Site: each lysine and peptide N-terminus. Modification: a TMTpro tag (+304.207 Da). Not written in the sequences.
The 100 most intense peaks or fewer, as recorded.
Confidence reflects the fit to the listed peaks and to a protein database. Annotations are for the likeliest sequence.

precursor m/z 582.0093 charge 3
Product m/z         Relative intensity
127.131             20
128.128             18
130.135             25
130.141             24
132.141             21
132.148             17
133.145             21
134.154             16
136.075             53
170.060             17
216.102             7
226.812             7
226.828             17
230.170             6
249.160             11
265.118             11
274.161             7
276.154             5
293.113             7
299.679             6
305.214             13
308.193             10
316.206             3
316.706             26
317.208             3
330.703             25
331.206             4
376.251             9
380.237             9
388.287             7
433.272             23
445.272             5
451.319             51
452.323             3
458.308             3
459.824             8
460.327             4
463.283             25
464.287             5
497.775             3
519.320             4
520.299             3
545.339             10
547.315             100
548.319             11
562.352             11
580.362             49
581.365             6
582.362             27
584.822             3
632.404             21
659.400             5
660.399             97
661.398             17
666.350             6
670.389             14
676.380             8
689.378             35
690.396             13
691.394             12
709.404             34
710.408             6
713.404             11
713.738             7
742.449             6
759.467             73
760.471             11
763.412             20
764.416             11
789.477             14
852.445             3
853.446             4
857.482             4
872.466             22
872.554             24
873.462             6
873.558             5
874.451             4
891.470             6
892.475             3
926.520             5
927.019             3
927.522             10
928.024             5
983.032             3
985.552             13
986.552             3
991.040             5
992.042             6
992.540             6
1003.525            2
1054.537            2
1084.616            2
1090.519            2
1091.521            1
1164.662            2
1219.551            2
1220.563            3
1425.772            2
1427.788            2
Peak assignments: 451.319 is y1, 580.362 is y2, 709.404 is y3, 872.466 is y4, 985.552 is y5, 1084.616 is y6, 433.272 is b1, 547.315 is b2, 660.399 is b3, 759.467 is b4, 872.554 is b5, 1164.662 is b7, 562.352 is y2-H2O, 691.394 is y3-H2O, 519.320 is a2, 632.404 is a3, 265.118 is int. YE-CO, 293.113 is int. YE, 136.075 is imm. Y, 305.214 is cleaved tag, 127.131 is reporter, 128.128 is reporter, 130.135 is reporter, 130.141 is reporter, 132.141 is reporter, 132.148 is reporter, 133.145 is reporter, 134.154 is reporter, 452.323 is y1 isotope, 548.319 is b2 isotope, 581.365 is y2 isotope, 661.398 is b3 isotope, 710.408 is y3 isotope, 760.471 is b4 isotope, 873.462 is y4 isotope, 873.558 is b5 isotope, 986.552 is y5 isotope
Leading candidate: QNIVLYEEK 99%
PTMs: only the fixed ones
Calculated mass: 1743.0064 Da
Precursor error: -0.2 ppm
Intensity explained: 63%
Protein match: Ribonuclease G (cafA, Q6MGS1)
Organism: Bdellovibrio bacteriovorus
Measured neutral mass: 1743.006 Da
Order not shown by the fragments: none
Looks chimeric with: ASPEYQSMSALVR (3+), giving 458.308 is y4, 463.283 is b2, 545.339 is y5, 676.380 is y6, 689.378 is b4, 763.412 is y7, 852.445 is b5, 891.470 is y8, 1054.537 is y9

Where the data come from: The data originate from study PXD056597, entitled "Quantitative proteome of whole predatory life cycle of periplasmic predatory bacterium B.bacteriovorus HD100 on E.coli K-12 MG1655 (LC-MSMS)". Origin (species): Bdellovibrio bacteriovorus HD100. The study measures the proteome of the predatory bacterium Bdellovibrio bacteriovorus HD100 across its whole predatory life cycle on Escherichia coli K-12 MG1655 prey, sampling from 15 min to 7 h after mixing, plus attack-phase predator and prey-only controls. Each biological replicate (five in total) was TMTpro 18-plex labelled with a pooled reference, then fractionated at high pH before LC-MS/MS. Sample details: strain: HD100 and K-12 MG1655; material: cell pellet; genotype: wild type; medium: Ca/HEPES buffer. Proteins were cut into peptides with trypsin. What were the spectra measured on? Orbitrap Fusion Lumos.